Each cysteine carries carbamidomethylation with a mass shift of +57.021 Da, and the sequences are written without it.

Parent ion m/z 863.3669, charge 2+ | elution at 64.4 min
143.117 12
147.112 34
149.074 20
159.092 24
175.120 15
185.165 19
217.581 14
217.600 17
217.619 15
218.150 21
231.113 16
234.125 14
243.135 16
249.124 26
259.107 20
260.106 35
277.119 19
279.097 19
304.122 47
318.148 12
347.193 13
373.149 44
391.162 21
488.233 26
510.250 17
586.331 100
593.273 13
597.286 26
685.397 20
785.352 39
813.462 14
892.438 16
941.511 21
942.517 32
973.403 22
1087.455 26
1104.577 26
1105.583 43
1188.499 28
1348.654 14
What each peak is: {"y1 +K": 147.112, "y2 +A": 218.150, "y3 +E": 347.193, "y4 +Y": 510.250, "y5 +S": 597.286, "y7 +GM": 785.352, "y9 +GM": 973.403, "y10 +N": 1087.455, "y11 +T": 1188.499, "b2 +EF": 277.119, "b3 +N": 391.162, "b2-18": 259.107, "b3-18": 373.149, "a2": 249.124}
Peptide: EFNFTNGMGMSYEAK, almost certain
Modifications: none | Formula: C75H108N18O25S2 | Precursor error: +1.0 ppm | Matched intensity: 36% | Protein match: Trans-1,2-dihydrobenzene-1,2-diol dehydrogenase (DHDH, Q148L6) | Location: 277-291 | Observed mass: 1724.719 Da
Likely co-fragmented peptide: YGVDWYQQVPGSGLR [z=2] - y1 175.120, y6 586.331, y7 685.397, y8 813.462, y9 941.511, y10 1104.577

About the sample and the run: The sample originates from Bos taurus. The digest was prepared with trypsin. The measurements used Q Exactive HF as the mass spectrometer and HCD for fragmentation.